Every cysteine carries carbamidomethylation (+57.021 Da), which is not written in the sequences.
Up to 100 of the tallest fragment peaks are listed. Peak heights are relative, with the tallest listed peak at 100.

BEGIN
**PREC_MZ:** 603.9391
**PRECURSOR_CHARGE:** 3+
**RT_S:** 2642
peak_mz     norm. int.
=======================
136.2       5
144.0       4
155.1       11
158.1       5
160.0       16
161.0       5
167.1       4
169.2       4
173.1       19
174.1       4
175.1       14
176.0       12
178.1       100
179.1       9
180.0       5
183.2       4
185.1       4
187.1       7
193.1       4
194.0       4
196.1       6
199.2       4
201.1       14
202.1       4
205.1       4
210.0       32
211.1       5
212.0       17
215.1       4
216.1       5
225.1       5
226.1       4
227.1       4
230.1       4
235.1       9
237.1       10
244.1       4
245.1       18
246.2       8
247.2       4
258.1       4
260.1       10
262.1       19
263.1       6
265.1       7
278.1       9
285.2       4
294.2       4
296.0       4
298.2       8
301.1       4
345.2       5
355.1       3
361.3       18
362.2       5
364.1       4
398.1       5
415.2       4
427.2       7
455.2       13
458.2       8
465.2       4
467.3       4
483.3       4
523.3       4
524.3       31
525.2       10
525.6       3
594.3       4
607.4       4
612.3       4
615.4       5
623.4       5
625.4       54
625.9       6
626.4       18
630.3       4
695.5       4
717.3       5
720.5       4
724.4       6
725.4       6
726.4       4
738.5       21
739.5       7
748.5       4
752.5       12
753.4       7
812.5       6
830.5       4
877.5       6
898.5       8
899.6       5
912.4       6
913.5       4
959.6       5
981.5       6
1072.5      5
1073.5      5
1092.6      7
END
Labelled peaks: 136.2 (Imm-Y), 155.1 (b2), 175.1 (y1), 244.1 (y2-H2O), 245.1 (y2-NH3), 262.1 (y2), 361.3 (y3), 362.2 (y3 isotope), 455.2 (b4), 524.3 (y4), 525.2 (y4 isotope), 594.3 (y9 2+), 607.4 (y5-H2O), 623.4 (b6), 625.4 (y5), 720.5 (y6-H2O), 738.5 (y6), 739.5 (y6 isotope), 752.5 (b7), 753.4 (b7 isotope), 898.5 (y7), 899.6 (y7 isotope), 912.4 (b8), 913.5 (b8 isotope), 1072.5 (b9)
Putative peptide: GPYHPAECCLTYVSR
Estimated probability: 99%
Precursor error: -1.1 ppm; Bond coverage: 11 of 14; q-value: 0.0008; Order taken from the database: G1-P2, Y3-H4, P5-A6

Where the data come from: Digestion: trypsin. MS2 fragmentation method: HCD. Expect fragment mass errors of up to 0.5 m/z.